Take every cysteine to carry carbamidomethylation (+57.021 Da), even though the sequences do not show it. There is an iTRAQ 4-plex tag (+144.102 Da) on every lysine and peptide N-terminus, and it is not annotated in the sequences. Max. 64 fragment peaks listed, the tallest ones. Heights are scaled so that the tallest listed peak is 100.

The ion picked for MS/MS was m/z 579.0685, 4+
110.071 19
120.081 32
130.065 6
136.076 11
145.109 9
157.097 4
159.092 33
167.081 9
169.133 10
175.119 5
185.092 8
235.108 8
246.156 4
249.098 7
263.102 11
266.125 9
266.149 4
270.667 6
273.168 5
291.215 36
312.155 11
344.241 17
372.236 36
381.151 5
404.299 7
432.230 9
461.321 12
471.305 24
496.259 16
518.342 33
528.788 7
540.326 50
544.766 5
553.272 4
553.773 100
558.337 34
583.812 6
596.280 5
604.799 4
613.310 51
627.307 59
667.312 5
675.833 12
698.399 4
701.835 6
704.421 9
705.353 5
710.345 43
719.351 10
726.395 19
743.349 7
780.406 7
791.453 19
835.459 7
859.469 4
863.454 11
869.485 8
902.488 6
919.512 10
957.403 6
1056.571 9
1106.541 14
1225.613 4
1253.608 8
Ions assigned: 291.22 (y1), 404.30 (y2), 461.32 (y3), 518.34 (y4), 704.42 (y5), 791.45 (y6), 919.51 (y7), 1056.57 (y8), 528.79 (y8^2), 780.41 (y12^2), 273.17 (b2), 372.24 (b3), 471.31 (b4), 558.34 (b5), 869.49 (b8), 902.49 (y7-NH3), 583.81 (y9-H2O^2), 540.33 (b5-H2O), 344.24 (a3), 157.10 (int(GV)), 167.08 (int(SP-H2O)), 185.09 (int(SP)), 235.11 (int(DF-CO)), 263.10 (int(DF)), 266.13 (int(QH)), 312.16 (int(PVD)), 110.07 (H immonium), 120.08 (F immonium), 159.09 (W immonium), 145.11 (tag ion)
Suggested sequence: AGVVSPVDFLQHQSWGGIK, probability 0.99
Modified residues: only the fixed ones
Molecular formula: C101[13C]6H165N27[15N]2O28
Mass error: -3.1 ppm
Share of listed intensity explained: 50%
Bonds covered: 14 of 18
Protein match: Dynein axonemal heavy chain 17 (Dnah17, Q69Z23)
Residues the ladder does not order: A1-G2, P6-V7, F9-Q11

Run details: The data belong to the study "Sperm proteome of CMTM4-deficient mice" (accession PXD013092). Sample from Mus musculus. Sample conditions: material: sperm; itraq mix: Cmtm4 knockout and wild type. Protein digestion was performed with trypsin. Data acquired on Q Exactive.